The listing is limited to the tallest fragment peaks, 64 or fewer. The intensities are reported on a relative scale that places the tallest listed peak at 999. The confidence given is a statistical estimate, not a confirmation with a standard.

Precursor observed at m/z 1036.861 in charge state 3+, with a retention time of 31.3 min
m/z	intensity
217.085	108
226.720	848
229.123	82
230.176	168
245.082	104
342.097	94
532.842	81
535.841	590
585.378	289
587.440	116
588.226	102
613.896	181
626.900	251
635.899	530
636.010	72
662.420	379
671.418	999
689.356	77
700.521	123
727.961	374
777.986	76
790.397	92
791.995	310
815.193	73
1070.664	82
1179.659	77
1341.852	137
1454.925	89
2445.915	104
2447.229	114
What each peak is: int. DE-CO = 217.09, int. DL = 229.12, whole tag = 230.18, int. DE = 245.08, b6++ = 535.84, b7++ = 585.38, b1 = 587.44, b8-H2O++ = 626.90, b8++ = 635.90, b9-H2O++ = 662.42, b9++ = 671.42, b2 = 700.52, b10++ = 727.96, b11++ = 792.00, b6 = 1070.66, b9 = 1341.85, b10 = 1454.93
Call: (tmt)-K(tmt)LPTGDVTAIQM(ox)NTNDDLDEDDLT
Confidence: very likely
Modified residues: a TMT 6/10/11-plex tag on the N-terminus, a TMT 6/10/11-plex tag on K1 and oxidation on M12
Cleavages seen: 8 of 23
Stretches of unproven order: P3-D6, M12-T24

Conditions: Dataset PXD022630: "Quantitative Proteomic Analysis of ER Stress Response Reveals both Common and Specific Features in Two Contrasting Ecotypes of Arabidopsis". Taxonomy: Arabidopsis thaliana. Proteins were cut into peptides with trypsin. Data were collected with HCD fragmentation on Q Exactive.